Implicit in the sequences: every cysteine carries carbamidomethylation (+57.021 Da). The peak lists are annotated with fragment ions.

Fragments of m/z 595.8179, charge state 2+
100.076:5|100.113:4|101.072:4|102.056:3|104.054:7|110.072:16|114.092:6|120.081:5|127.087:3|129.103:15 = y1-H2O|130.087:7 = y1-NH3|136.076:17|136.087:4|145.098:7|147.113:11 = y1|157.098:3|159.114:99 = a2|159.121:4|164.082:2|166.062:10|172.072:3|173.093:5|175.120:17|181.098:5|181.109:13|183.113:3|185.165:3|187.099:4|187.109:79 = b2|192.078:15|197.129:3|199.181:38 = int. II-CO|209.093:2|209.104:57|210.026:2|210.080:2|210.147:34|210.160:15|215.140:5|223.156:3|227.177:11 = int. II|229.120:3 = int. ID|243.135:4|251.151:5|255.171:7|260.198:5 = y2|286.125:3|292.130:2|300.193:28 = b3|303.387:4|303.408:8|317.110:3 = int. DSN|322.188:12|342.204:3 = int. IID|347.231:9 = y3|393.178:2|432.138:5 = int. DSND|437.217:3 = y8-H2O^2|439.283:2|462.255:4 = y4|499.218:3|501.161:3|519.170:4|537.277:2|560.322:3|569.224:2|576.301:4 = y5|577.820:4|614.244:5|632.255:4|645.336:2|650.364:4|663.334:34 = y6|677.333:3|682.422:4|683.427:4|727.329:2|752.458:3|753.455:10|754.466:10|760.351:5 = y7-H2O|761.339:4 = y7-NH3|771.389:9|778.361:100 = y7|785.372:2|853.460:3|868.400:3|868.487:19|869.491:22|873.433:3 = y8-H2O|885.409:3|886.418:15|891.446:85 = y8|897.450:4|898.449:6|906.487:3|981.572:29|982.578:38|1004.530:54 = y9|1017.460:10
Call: SVIIDSNDSLK, high
PTMs: none
Error: +1.9 ppm
Matched intensity: 51%
Backbone bonds with an ion: 9 of 10
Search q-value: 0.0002
Source protein: Medium-chain acyl-CoA ligase ACSF2, mitochondrial (Acsf2, Q9VMR6)
Species: Drosophila melanogaster
Neutral mass: 1189.621 Da

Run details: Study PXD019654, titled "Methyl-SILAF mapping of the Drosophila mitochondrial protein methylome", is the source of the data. Taxonomy: Drosophila melanogaster. The proteins had been digested by trypsin. Fragmentation was carried out by HCD.